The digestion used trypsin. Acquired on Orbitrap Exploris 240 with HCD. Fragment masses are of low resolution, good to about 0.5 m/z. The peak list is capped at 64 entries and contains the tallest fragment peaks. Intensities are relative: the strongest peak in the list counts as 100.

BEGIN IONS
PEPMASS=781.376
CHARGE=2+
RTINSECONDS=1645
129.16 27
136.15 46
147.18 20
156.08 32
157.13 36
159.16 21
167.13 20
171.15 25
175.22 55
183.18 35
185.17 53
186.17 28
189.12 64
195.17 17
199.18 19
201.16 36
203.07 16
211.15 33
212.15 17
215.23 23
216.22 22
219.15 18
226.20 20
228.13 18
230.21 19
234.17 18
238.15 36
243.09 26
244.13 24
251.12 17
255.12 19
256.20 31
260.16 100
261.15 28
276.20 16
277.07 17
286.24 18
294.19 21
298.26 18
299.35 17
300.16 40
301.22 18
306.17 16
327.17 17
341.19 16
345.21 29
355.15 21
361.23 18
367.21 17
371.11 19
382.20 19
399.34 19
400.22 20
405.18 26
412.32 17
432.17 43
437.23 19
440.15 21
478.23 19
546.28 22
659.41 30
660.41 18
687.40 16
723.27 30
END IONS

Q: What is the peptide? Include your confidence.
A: MGAISQTNVNFVGSH (prob. 0.99)

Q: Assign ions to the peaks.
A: 156.08 is y1 +H, 243.09 is y2 +S, 300.16 is y3 +G, 399.34 is y4 +V, 546.28 is y5 +F, 437.23 is y8++ +NVN, 687.40 is y13++, 189.12 is b2 +MG, 260.16 is b3 +A, 171.15 is b2-H2O, 355.15 is b4-H2O, 345.21 is a4

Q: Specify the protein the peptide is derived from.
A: transketolase (550804, A0A7M7R943), residues 407 to 421.

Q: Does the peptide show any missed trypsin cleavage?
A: No site was missed.

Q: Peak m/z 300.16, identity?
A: m/z 300.16 represents y3, namely the last 3 residues (GSH), charge 1+.